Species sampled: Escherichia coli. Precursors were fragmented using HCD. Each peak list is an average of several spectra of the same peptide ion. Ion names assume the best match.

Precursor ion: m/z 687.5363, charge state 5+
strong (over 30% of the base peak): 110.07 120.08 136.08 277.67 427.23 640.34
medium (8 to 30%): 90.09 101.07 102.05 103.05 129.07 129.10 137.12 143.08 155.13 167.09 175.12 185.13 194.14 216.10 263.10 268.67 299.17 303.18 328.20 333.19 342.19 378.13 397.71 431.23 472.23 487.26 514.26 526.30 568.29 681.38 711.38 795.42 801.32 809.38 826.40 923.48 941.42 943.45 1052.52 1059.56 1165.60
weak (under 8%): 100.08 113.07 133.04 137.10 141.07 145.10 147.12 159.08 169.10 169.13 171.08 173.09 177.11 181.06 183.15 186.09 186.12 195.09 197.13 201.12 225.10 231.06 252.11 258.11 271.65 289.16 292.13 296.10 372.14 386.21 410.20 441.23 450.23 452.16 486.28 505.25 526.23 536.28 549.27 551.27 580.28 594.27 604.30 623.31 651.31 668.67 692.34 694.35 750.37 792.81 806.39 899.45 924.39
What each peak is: 175.12 y(1)+; 303.18 y(2)+; 431.23 y(3)+; 568.29 y(4)+; 681.38 y(5)+; 795.42 y(6)+; 923.48 y(7)+; 1052.52 y(8)+; 1165.60 y(9)+; 551.27 y(4)-NH3+; 386.21 internal RAAS; 101.07 Q immonium; 102.05 E immonium; 110.07 H immonium; 133.04 C(cam) immonium; 136.08 Y immonium
What it could be:
* IEC[Carbamidomethyl]AVARRAASMITESQCYQLEQNLHQQR, good
Molecular formula: C141H233N47O47S3; Theoretical neutral mass: 3432.6449 Da; From protein: HTH-type transcriptional repressor RspR (rspR, P0ACM2)